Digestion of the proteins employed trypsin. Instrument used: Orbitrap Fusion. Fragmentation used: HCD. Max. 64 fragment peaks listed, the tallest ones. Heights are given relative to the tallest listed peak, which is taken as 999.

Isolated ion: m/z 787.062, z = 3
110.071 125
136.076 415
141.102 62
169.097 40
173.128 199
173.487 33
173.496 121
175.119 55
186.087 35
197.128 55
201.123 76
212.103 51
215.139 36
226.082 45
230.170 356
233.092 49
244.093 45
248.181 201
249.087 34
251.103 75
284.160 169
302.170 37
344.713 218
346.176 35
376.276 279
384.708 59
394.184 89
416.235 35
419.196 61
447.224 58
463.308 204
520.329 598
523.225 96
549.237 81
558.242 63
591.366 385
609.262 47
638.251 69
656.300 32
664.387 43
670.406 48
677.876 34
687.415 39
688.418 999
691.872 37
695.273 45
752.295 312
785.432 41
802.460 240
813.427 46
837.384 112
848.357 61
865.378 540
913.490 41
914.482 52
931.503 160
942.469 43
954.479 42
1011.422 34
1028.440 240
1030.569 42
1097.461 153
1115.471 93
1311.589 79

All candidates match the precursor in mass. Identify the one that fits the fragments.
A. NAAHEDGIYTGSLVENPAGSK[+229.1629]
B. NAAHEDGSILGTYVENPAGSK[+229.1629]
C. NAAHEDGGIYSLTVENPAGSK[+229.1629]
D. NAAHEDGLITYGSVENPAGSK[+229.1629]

Candidate C. Ion matches (b and y): 14 for A, 14 for B, 19 for C and 14 for D.

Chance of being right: 0.99
Matched peaks:
110.071 imm. H
136.076 imm. Y
141.102 internal PA-CO
169.097 internal PA
173.128 internal SL-CO
186.087 b2
197.128 internal LT-H2O
201.123 internal SL
212.103 internal NP
215.139 internal LT
226.082 internal EN-H2O
230.170 intact tag
233.092 internal YS-H2O
244.093 internal EN
251.103 internal YS
284.160 internal SLT-H2O
302.170 internal SLT
344.713 y5²⁺
376.276 y1
394.184 b4
463.308 y2
520.329 y3
523.225 b5
549.237 b11-H2O²⁺
558.242 b11²⁺
591.366 y4
638.251 b6
656.300 b13-H2O²⁺
670.406 y5-H2O
688.418 y5
695.273 b7
752.295 b8
785.432 y6-NH3
802.460 y6
837.384 a9
848.357 b9-NH3
865.378 b9
913.490 y7-H2O
914.482 y7-NH3
931.503 y7
1011.422 b10-NH3
1028.440 b10
1030.569 y8
1097.461 b11-H2O
1115.471 b11
1311.589 b13-H2O